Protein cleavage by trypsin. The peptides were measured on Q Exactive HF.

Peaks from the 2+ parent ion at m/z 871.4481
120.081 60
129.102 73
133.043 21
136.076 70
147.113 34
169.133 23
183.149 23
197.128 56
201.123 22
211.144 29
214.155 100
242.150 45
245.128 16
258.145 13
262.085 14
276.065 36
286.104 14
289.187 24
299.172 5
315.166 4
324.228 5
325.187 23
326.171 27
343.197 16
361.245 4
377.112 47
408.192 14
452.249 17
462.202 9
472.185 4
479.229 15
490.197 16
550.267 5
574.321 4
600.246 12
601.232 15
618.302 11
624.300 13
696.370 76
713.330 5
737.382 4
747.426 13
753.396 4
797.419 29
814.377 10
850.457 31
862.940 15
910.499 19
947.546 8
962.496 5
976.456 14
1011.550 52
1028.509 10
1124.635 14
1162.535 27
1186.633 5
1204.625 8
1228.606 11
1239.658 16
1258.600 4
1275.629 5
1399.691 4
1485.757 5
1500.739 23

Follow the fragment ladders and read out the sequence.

Converting the precursor at m/z 871.4481 (2+) to neutral mass gives 1740.882 Da.

y series, read from the C-terminus, starting from water plus a proton (19.018):
y1 147.113: +128.095 = K
y3 289.187: +142.074 = tentatively A + A
y4 452.249: +163.062 = Y
y6 696.370: +244.121 = a gap (could be F + P, or L/I + M, in either order)
y7 797.419: +101.049 = T
y8 910.499: +113.080 = L/I
y9 1011.550: +101.051 = T
y10 1124.635: +113.085 = L/I
y11 1239.658: +115.023 = D
y12 1399.691: +160.033 = C(+57.02)
y13 1500.739: +101.048 = T
The gap from the last y ion to the whole peptide (MH+) is 241.15, which corresponds to a gap (could be L/I + Q, in either order)

Beginning at a proton (1.007), read the b ions from the N-terminus:
b2 242.150: +241.143 = a gap (could be L/I + Q, in either order)
b3 343.197: +101.047 = T

So far the sequence reads [gap 241.143]TC[Carbamidomethyl]DLTLT[gap 244.121]Y[gap 142.074]K, with masses in place of the unread parts. L = Leu or Ile.

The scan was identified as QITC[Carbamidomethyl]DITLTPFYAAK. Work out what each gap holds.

Gap 241.143 -> QI (241.143)
Gap 244.121 -> PF (244.121)
Gap 142.074 -> AA (142.074)
Its calculated mass is 1740.876 Da, and the precursor gives 1740.882.

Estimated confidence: 0.99
Peak annotations:
y_1	147.113
y_3	289.187
y_4	452.249
y_6	696.370
y_7	797.419
y_8	910.499
y_9	1011.550
y_10	1124.635
y_11	1239.658
y_12	1399.691
y_13	1500.739
b_2	242.150
b_3	343.197
y_1-H2O	129.102
y_2-NH3	201.123
b_3-H2O	325.187
b_3-NH3	326.171
b_5-H2O	600.246
b_5-NH3	601.232
b_6-H2O	713.330
b_7-H2O	814.377
b_9-H2O	1028.509
a_2	214.155
internal-PF	245.128
internal-TC[Carbamidomethyl]	262.085
internal-C[Carbamidomethyl]D	276.065
internal-TC[Carbamidomethyl]D	377.112
internal-PFY	408.192
internal-PFYA	479.229
internal-ITC[Carbamidomethyl]D	490.197
internal-PFYAA	550.267
Imm-F	120.081
Imm-C(cam)	133.043
Imm-Y	136.076